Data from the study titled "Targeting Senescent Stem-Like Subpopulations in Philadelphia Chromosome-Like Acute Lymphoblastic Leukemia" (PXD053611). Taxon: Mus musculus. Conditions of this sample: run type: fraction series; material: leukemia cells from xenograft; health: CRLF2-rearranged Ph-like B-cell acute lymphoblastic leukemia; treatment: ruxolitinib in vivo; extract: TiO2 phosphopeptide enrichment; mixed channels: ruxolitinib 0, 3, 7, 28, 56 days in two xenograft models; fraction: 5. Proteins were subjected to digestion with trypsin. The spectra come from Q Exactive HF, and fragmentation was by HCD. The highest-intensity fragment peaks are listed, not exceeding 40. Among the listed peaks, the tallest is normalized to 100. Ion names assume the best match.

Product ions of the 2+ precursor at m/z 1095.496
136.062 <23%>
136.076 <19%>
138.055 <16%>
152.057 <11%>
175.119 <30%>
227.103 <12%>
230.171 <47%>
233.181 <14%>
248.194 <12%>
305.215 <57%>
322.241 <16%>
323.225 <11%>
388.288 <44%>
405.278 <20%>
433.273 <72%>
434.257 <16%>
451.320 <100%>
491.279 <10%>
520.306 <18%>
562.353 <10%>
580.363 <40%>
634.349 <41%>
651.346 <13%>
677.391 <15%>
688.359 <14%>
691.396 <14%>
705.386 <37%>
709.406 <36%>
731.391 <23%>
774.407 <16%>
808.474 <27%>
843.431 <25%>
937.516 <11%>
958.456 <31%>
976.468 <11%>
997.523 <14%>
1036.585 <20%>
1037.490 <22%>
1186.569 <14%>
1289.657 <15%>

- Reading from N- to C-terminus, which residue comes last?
  Lysine (K)

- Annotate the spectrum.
    305.215 whole tag
  405.278 a_1+
  433.273 b_1+
  451.320 y_1+
  520.306 b_2+
  562.353 y_2-H2O+
  580.363 y_2+
  634.349 b_3+
  677.391 a_4+
  688.359 b_4-NH3+
  691.396 y_3-H2O+
  705.386 b_4+
  709.406 y_3+
  774.407 b_5-H3PO4+
  808.474 y_4+
  937.516 y_5+
  1036.585 y_6+

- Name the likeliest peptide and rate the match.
  [TMTpro]-QSNAS[Phospho]S[Phospho]DVEVEEK[TMTpro]
Conf.: 99%

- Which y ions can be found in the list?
  y1, y2, y3, y4, y5 and y6.

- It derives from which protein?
  PC4 and SFRS1-interacting protein (Psip1, Q99JF8), residues 101 to 113.

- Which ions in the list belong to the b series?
  b1, b2, b3 and b4.

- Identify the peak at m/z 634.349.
  m/z 634.349: b_3+, the first 3 residues (QSN), charge 1+.